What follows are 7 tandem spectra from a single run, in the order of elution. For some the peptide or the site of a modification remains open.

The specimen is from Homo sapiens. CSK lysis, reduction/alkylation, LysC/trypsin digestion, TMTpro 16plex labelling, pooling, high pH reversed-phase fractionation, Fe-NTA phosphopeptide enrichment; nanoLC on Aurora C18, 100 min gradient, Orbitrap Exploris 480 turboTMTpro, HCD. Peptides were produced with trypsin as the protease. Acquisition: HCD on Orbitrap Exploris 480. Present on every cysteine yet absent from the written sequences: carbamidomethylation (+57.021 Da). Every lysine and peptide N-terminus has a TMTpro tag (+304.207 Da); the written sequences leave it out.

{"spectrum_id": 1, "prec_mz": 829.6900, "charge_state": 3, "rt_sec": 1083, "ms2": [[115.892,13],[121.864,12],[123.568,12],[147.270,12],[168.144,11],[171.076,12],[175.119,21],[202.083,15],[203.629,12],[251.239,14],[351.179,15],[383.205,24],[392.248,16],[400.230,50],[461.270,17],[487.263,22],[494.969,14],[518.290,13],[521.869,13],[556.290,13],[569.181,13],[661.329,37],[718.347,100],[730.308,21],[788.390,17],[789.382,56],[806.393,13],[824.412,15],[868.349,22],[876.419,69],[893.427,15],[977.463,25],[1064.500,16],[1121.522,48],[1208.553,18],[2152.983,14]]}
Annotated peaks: 175.119 -> y1 | 400.230 -> y4 | 487.263 -> y5 | 661.329 -> y7 | 718.347 -> y8 | 789.382 -> y9 | 876.419 -> y10 | 977.463 -> y11 | 1064.500 -> y12 | 1121.522 -> y13 | 1208.553 -> y14 | 392.248 -> b1 | 730.308 -> b4 | 383.205 -> y4-NH3 | 556.290 -> y6-H2O | 461.270 -> b2-H3PO4 | 518.290 -> b3-H3PO4 | 806.393 -> b6-H3PO4 | 893.427 -> b7-H3PO4 | 202.083 -> internal NS
Leading candidate: SS(ph)GNSSSSGSGSGSTSAGSSSPGAR
Est. probability: 80%
Alternative assignments: S(ph)SGNSSSSGSGSGSTSAGSSSPGAR [5%]

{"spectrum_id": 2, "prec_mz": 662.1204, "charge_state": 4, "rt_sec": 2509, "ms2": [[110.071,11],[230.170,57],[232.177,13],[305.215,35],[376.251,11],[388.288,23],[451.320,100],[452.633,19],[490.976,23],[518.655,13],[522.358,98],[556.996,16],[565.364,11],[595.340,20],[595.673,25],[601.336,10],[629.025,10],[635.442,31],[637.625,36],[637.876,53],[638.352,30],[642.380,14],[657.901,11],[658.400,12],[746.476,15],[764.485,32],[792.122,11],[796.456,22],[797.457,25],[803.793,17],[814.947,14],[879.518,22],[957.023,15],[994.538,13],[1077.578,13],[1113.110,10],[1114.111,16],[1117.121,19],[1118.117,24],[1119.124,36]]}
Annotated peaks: 451.320 -> y1 | 522.358 -> y2 | 635.442 -> y3 | 764.485 -> y4 | 879.518 -> y5 | 994.538 -> y6 | 376.251 -> b1 | 452.633 -> b4^3 | 490.976 -> b5^3 | 746.476 -> y4-H2O | 1077.578 -> y7-H3PO4 | 957.023 -> b9-H3PO4^2 | 637.625 -> precursor-H3PO4^4 | 305.215 -> cleaved tag | 637.876 -> precursor-H3PO4^4+i
Leading candidate: AKKDDT(ph)DDEIAK
Est. probability: 99%
Calculated monoisotopic mass: 2644.4467 Da; Precursor error: +2.2 ppm; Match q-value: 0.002

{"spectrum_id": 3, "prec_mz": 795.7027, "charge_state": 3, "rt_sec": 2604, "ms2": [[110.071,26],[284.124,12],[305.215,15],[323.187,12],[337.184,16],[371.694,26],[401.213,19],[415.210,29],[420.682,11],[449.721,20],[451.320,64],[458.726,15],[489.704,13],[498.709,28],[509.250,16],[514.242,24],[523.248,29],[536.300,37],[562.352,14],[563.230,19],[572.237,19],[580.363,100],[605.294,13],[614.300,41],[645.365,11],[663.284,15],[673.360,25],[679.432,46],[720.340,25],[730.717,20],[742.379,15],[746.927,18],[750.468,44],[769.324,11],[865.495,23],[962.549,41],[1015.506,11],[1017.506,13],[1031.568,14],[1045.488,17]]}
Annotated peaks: 451.320 -> y1 | 580.363 -> y2 | 679.432 -> y3 | 750.468 -> y4 | 865.495 -> y5 | 962.549 -> y6 | 536.300 -> b3 | 673.360 -> b4 | 337.184 -> b4^2 | 420.682 -> b5^2 | 572.237 -> b8^2 | 562.352 -> y2-H2O | 1031.568 -> y7-H3PO4 | 742.379 -> b5-H3PO4 | 371.694 -> b5-H3PO4^2 | 415.210 -> b6-H3PO4^2 | 458.726 -> b7-H3PO4^2 | 498.709 -> b7-H2O^2 | 1045.488 -> b8-H3PO4 | 523.248 -> b8-H3PO4^2 | 563.230 -> b8-H2O^2 | 663.284 -> b10-H3PO4^2 | 769.324 -> b12-H3PO4^2 | 645.365 -> a4 | 284.124 -> internal PDA | 110.071 -> H immonium | 305.215 -> cleaved tag
Leading candidate: SSGHS(ph)SSELS(ph)PDAVEK
Est. probability: 98%
Calculated monoisotopic mass: 2384.0795 Da; Precursor error: +2.8 ppm; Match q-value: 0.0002

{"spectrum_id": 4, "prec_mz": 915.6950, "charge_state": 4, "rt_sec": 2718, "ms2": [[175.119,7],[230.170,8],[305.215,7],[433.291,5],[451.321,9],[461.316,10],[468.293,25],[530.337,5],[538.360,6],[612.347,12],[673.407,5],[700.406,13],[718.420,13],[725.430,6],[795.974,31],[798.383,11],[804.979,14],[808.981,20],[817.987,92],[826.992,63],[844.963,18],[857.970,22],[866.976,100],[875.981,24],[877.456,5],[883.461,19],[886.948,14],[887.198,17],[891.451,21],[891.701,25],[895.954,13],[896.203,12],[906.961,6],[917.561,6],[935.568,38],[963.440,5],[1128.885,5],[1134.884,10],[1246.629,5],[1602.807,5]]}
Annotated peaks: 451.321 -> y1 | 433.291 -> b3^2 | 538.360 -> b5^2 | 673.407 -> b9-H3PO4^2 | 305.215 -> cleaved tag
Leading candidate: KAGPLGGS(ph)SYEEEEEEEEGGGGGERK
Est. probability: 30%
Alternative assignments: KAGPLGGSS(ph)YEEEEEEEEGGGGGERK [30%]

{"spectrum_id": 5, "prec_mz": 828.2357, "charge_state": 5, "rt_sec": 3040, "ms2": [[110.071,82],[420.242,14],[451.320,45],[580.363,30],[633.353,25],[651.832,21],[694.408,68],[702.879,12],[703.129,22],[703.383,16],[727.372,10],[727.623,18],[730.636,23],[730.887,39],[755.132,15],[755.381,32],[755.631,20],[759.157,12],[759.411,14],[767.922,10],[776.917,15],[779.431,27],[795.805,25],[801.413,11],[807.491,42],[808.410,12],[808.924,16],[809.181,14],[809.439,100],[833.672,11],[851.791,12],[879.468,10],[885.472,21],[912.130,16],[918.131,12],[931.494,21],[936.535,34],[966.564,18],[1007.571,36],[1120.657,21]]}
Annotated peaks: 451.320 -> y1 | 580.363 -> y2 | 694.408 -> y3 | 807.491 -> y4 | 936.535 -> y5 | 1007.571 -> y6 | 1120.657 -> y7 | 420.242 -> b1 | 633.353 -> b3 | 767.922 -> b9^2 | 918.131 -> b20^3 | 759.411 -> b9-NH3^2 | 809.439 -> b10-H3PO4^2 | 110.071 -> H immonium
Leading candidate: DVNPGGKEET(ph)PGQRPAVTETHQLAELNEK
Est. probability: 80%
Alternative assignments: DVNPGGKEETPGQRPAVTET(ph)HQLAELNEK [5%]

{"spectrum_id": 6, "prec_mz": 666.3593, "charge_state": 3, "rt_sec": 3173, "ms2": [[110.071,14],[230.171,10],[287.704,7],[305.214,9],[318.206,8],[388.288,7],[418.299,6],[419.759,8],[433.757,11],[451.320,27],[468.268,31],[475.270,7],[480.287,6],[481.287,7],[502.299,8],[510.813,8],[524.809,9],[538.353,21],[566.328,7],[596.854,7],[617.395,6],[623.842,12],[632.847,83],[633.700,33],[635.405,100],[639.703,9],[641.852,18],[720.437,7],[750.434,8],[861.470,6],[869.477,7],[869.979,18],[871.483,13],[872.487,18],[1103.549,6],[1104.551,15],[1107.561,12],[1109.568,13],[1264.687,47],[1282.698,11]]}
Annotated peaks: 451.320 -> y1 | 538.353 -> y2 | 635.405 -> y3 | 318.206 -> y3^2 | 750.434 -> y4 | 418.299 -> b1 | 287.704 -> b2^2 | 433.757 -> b4^2 | 617.395 -> y3-H2O | 720.437 -> b3-NH3 | 468.268 -> b5-H3PO4^2 | 524.809 -> b6-H3PO4^2 | 1264.687 -> b8-H3PO4 | 632.847 -> b8-H3PO4^2 | 633.700 -> precursor-H3PO4^3 | 305.214 -> cleaved tag
Leading candidate: IRYES(ph)LTDPSK
Est. probability: 99%
Calculated monoisotopic mass: 1996.0528 Da; Precursor error: +1.7 ppm; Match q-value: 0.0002

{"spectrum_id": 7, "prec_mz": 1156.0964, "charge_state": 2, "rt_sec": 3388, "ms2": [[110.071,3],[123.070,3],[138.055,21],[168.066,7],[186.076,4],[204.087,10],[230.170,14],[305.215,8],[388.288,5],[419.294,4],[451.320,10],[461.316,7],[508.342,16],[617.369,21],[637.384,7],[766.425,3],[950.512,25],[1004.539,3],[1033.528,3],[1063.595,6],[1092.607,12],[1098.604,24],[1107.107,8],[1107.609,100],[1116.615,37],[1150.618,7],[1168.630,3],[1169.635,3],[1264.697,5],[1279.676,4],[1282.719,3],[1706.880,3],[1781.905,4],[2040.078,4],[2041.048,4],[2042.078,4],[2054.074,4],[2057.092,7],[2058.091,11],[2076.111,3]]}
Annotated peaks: 451.320 -> y1 | 508.342 -> y2 | 637.384 -> y3 | 766.425 -> y4 | 950.512 -> y6 | 1063.595 -> y7 | 1279.676 -> y9 | 461.316 -> b1 | 617.369 -> b3-H3PO4 | 1150.618 -> b8-H3PO4 | 1107.107 -> precursor-H3PO4^2 | 305.215 -> cleaved tag
Leading candidate: RSS(ph)GFISELPSEEGK
Est. probability: 60%
Alternative assignments: RS(ph)SGFISELPSEEGK [35%]